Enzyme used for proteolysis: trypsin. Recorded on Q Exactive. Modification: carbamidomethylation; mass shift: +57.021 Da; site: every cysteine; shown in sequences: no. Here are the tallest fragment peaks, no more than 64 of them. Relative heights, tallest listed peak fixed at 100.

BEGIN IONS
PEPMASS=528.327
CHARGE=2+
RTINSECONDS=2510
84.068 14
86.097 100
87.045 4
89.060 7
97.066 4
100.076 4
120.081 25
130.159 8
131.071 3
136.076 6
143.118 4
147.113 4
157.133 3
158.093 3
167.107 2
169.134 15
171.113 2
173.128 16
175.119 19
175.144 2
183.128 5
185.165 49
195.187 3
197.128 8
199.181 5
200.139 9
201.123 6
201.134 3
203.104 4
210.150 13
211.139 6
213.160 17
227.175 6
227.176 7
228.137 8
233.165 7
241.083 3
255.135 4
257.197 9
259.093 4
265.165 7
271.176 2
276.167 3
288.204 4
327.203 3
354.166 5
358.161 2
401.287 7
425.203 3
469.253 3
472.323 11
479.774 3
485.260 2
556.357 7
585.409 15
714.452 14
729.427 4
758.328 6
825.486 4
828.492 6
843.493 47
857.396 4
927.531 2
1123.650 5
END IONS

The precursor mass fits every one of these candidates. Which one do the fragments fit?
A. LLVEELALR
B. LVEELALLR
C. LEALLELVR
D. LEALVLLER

LVEELALLR, labeled B.

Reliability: 0.99
Matched peaks: immonium L/I at 86.097 | y1-NH3 at 158.093 | y1 at 175.119 | a2 at 185.165 | int. LL-CO at 199.181 | b2 at 213.160 | int. LL at 227.175 | int. EE-H2O at 241.083 | int. EE at 259.093 | y2-NH3 at 271.176 | y2 at 288.204 | int. VEE at 358.161 | y3 at 401.287 | y4 at 472.323 | y5 at 585.409 | y6 at 714.452 | y7-H2O at 825.486 | y7 at 843.493